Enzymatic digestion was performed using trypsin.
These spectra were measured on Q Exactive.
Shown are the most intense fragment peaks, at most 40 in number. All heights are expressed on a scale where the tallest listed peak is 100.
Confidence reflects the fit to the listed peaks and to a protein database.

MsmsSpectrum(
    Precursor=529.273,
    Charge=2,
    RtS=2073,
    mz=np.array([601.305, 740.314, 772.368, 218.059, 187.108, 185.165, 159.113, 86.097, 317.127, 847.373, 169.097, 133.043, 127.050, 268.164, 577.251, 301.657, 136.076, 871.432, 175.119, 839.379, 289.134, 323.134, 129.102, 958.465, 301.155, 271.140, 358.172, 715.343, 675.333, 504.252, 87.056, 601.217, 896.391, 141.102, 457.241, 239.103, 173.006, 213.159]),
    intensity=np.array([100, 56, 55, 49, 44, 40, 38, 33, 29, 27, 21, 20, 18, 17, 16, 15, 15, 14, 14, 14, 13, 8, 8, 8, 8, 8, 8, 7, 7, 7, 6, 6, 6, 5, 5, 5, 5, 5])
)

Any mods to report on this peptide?
Negative.

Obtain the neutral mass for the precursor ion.
Mass (neutral) 1056.531 Da, computed as (m/z − 1.00728) × 2.

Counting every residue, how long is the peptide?
The peptide is 11 residues long.

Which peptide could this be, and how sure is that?
  VSVGNPGSGQR (prob. 99%)

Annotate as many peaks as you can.
175.12 y1 | 504.25 y5 | 601.31 y6 | 301.16 y6++ | 715.34 y7 | 358.17 y7++ | 772.37 y8 | 871.43 y9 | 958.47 y10 | 187.11 b2 | 457.24 b5 | 169.10 b2-H2O | 268.16 b3-H2O | 159.11 a2 | 271.14 int(VGN) | 87.06 imm(N)
Likely also present: C(+57.02)GVYC(+57.02)NAGR, charge 2, m/z 528.72; its peaks: 218.06 b2 | 317.13 b3 | 577.25 y5 | 740.31 y6 | 839.38 y7